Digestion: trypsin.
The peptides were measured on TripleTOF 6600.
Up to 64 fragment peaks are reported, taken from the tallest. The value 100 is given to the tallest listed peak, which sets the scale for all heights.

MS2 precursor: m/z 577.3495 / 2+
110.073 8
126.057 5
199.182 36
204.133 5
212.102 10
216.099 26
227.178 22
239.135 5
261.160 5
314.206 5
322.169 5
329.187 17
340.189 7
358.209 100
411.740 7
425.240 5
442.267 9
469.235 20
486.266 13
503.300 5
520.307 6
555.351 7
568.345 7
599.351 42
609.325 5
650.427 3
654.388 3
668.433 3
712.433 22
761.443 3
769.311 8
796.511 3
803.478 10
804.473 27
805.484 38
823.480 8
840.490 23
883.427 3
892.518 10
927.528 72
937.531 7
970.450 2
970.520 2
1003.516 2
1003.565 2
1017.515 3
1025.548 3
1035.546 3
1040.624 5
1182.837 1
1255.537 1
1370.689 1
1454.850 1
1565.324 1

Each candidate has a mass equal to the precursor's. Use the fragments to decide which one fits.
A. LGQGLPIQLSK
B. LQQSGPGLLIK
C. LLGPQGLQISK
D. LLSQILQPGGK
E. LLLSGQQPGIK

Candidate D.

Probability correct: 0.99
Fragment ions:
199.182	a2
204.133	y2
212.102	internal PGG
216.099	internal SQ
227.178	b2
261.160	y3
314.206	b3
358.209	y4
425.240	b4-17
442.267	b4
469.235	y5-17
486.266	y5
555.351	b5
568.345	parent-18^2
599.351	y6
650.427	b6-18
668.433	b6
712.433	y7
823.480	y8-17
840.490	y8
927.528	y9
1040.624	y10